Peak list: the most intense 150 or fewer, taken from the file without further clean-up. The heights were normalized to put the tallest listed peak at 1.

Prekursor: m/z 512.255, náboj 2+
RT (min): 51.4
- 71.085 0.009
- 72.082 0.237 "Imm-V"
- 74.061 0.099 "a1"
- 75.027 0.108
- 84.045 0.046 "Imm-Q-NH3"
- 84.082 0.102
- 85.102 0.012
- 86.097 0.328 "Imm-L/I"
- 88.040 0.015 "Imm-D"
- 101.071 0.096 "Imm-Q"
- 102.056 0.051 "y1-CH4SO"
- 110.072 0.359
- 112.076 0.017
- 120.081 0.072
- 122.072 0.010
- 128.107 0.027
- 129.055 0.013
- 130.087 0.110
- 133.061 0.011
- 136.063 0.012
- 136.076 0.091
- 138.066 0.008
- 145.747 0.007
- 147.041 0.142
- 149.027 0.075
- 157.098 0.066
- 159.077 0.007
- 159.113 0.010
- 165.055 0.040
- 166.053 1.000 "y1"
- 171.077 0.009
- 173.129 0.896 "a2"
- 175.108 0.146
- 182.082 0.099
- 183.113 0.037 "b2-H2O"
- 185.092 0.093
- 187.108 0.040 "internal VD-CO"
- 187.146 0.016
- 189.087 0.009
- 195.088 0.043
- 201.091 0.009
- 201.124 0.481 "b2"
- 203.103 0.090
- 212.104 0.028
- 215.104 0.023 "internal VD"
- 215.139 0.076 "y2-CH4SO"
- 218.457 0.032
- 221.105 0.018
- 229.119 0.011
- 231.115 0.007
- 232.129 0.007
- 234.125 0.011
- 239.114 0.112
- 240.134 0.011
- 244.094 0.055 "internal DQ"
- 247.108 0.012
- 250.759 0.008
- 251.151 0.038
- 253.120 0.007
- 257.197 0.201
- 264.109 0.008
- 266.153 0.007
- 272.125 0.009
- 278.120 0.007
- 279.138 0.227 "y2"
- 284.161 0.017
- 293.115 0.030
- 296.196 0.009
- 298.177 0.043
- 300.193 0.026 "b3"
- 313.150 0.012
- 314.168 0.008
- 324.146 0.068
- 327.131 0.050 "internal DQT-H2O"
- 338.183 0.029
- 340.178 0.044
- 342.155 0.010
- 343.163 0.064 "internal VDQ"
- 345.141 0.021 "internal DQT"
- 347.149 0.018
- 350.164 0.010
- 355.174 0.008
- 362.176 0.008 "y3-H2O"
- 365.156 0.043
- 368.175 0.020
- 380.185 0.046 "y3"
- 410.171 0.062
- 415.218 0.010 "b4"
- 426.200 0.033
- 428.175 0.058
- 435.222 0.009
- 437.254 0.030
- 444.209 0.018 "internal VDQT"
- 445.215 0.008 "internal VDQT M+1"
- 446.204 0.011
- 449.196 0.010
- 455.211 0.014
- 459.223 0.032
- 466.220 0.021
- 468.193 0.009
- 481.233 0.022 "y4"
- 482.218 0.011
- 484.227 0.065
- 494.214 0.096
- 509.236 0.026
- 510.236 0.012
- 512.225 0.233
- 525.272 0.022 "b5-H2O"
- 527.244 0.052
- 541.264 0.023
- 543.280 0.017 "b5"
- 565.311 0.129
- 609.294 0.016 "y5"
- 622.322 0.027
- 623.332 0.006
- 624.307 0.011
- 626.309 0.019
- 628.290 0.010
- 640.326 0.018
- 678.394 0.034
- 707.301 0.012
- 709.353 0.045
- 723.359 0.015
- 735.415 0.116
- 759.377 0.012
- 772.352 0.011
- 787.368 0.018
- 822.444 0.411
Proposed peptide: TVVDQTTLM(+15.99)
Probability: 99%
Not ruled out: -
Modifications: oxidation on M9; Explained intensity: 48%; From protein: Transformation/transcription domain-associated protein (TRRAP, Q9Y4A5); Protein positions: 10-18; Protein's organism: Homo sapiens
Likely interfering peptide: TTSGIQVRY [z=2] - 182.082 is y1 | 203.103 is b2 | 338.183 is y2 | 437.254 is y3 | 565.311 is y4 | 678.394 is y5 | 735.415 is y6 | 822.444 is y7

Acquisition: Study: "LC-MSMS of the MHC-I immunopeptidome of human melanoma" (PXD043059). The sample was taken from Homo sapiens. Conditions of this sample: extract: MHC class I immunoprecipitated peptides. The analysis was done without digesting the sample with a protease. Acquired on orbitrap.